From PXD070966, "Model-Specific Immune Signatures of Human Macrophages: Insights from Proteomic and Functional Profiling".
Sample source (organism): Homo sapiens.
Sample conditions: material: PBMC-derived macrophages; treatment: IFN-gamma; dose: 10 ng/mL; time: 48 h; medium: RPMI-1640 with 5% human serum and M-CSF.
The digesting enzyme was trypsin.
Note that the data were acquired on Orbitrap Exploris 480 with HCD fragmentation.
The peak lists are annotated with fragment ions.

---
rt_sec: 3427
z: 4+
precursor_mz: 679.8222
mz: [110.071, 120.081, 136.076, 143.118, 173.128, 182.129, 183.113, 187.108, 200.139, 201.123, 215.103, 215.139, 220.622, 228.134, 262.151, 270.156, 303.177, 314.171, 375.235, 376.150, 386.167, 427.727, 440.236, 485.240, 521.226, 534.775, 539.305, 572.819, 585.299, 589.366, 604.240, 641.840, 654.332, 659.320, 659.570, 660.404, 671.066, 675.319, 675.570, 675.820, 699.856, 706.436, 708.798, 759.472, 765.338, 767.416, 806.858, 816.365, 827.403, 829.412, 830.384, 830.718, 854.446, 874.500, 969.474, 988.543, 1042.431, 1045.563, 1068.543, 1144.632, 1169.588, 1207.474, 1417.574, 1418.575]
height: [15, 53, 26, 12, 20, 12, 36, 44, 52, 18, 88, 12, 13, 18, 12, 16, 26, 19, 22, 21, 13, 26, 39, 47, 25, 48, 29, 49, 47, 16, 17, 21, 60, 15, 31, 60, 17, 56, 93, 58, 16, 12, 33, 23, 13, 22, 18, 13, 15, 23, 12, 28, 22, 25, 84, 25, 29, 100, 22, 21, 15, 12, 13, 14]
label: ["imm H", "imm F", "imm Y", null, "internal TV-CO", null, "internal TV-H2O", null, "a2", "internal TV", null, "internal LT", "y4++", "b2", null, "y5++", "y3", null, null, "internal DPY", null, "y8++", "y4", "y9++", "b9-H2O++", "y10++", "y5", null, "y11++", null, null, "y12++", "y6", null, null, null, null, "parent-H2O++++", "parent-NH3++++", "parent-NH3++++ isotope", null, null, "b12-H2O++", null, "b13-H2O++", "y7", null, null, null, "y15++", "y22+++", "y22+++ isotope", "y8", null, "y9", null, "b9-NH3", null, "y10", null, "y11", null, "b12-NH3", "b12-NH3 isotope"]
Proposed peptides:
#1 QVFDGLHM[Oxidation]DPYDLTVDSLDVHAGR - 0.99
Modifications: oxidation on M8
Chemical formula: C118H178N32O40S
Mass error: -0.1 ppm
Share of listed intensity explained: 63%
Species: Homo sapiens
Measured neutral mass: 2715.260 Da
Likely co-fragmented peptide: DVVGNDVATILSR/2 at m/z 679.87, with b2 at 215.10 | y2 at 262.15 | b3 at 314.17 | y3 at 375.24 | y5 at 589.37 | y6 at 660.40 | y7 at 759.47 | y8 at 874.50 | y9 at 988.54 | y10 at 1045.56 | y11 at 1144.63